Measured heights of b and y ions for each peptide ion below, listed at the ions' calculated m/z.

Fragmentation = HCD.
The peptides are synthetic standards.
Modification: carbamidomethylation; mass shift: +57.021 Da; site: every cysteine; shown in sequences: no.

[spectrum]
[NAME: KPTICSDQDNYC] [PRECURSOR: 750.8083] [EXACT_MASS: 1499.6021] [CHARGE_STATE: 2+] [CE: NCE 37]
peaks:
(179.048, 100) (y(1))
(226.155, 22) (b(2))
(327.203, 4) (b(3))
(342.112, 30) (y(2))
(401.692, 2) (b(7)²⁺)
(440.287, 18) (b(4))
(600.317, 9) (b(5))
(687.349, 7) (b(6))
(802.376, 21) (b(7))
(930.435, 9) (b(8))
(1045.462, 16) (b(9))
(1159.505, 17) (b(10))
(1322.568, 2) (b(11))

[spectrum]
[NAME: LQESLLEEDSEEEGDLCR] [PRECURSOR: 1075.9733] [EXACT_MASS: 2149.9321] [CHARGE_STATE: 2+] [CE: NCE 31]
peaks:
(175.119, 18) (y(1))
(242.150, 100) (b(2))
(335.150, 21) (y(2))
(371.193, 44) (b(3))
(448.234, 61) (y(3))
(458.225, 28) (b(4))
(563.261, 10) (y(4))
(571.309, 17) (b(5))
(620.282, 52) (y(5))
(684.393, 11) (b(6))
(749.325, 27) (y(6))
(878.367, 34) (y(7))
(1007.410, 17) (y(8))
(1094.442, 78) (y(9))
(1209.469, 63) (y(10))
(1338.511, 66) (y(11))
(1467.554, 80) (y(12))
(1580.638, 55) (y(13))
(1693.722, 6) (y(14))
(1909.797, 6) (y(16))

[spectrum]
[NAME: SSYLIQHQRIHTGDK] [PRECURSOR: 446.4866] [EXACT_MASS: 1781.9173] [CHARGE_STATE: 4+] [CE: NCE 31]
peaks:
(147.113, 19) (y(1))
(175.071, 30) (b(2))
(262.140, 4) (y(2))
(319.161, 10) (y(3))
(338.135, 3) (b(3))
(364.528, 4) (y(9)³⁺)
(407.215, 2) (y(10)³⁺)
(413.730, 4) (y(7)²⁺)
(420.209, 18) (y(4))
(444.909, 24) (y(11)³⁺)
(451.219, 2) (b(4))
(477.759, 16) (y(8)²⁺)
(482.604, 39) (y(12)³⁺)
(536.958, 26) (y(13)³⁺)
(546.289, 57) (y(9)²⁺)
(557.268, 10) (y(5))
(565.969, 7) (y(14)³⁺)
(610.318, 58) (y(10)²⁺)
(666.860, 100) (y(11)²⁺)
(670.352, 2) (y(6))
(723.402, 56) (y(12)²⁺)
(732.889, 3) (b(12)²⁺)
(804.934, 2) (y(13)²⁺)
(826.453, 3) (y(7))
(954.512, 4) (y(8))
(1091.570, 5) (y(9))